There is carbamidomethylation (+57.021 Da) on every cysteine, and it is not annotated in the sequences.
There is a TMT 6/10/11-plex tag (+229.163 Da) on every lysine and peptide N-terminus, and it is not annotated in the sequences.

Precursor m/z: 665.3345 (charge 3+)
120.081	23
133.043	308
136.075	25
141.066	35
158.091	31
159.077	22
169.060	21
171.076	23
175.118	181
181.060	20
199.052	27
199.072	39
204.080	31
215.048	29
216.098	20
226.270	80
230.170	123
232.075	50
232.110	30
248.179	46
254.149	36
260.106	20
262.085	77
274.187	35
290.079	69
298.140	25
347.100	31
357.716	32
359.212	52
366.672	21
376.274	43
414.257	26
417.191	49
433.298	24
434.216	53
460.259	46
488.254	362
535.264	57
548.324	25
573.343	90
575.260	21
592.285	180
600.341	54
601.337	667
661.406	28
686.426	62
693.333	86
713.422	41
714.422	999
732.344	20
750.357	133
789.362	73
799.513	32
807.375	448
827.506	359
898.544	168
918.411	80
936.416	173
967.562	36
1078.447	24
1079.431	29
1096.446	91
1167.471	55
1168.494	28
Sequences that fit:
* EEILLACEGGTGTCVR, probability 0.99
Modifications: only the fixed ones
Elemental formula: C79[13C]4H141N22[15N]O29S2
Share of listed intensity explained: 87%
Backbone bonds with an ion: 15 of 15
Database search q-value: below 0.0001
Protein's organism: Homo sapiens
Measured neutral mass: 1992.982 Da
Order not fixed by the main ion series: none
Peak identities:
175.118 y1+
274.187 y2+
434.216 y3+
535.264 y4+
592.285 y5+
693.333 y6+
750.357 y7+
807.375 y8+
936.416 y9+
1096.446 y10+
359.212 b1+
488.254 b2+
601.337 b3+
714.422 b4+
827.506 b5+
898.544 b6+
158.091 y1-NH3+
417.191 y3-NH3+
575.260 y5-NH3+
732.344 y7-H2O+
366.672 y7-H2O++
789.362 y8-H2O+
918.411 y9-H2O+
1078.447 y10-H2O+
1079.431 y10-NH3+
460.259 a2+
573.343 a3+
686.426 a4+
799.513 a5+
141.066 int(GT-H2O)
159.077 int(GT)
204.080 int(AC-CO)
216.098 int(GGT)
232.075 int(AC)
232.110 int(CV-CO)
260.106 int(CV)
262.085 int(TC)
290.079 int(CE)
347.100 int(CEG)
133.043 C(cam) immonium
230.170 cleaved tag

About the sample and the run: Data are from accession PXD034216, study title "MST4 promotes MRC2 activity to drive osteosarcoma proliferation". The sample comes from Homo sapiens. Recorded for this sample: strain: SaOS-2; material: osteosarcoma cells; tmt mix: MST4 overexpression and empty vector control, three replicates each. Digestion: trypsin. Mass spectrometer Orbitrap Fusion, fragmentation HCD.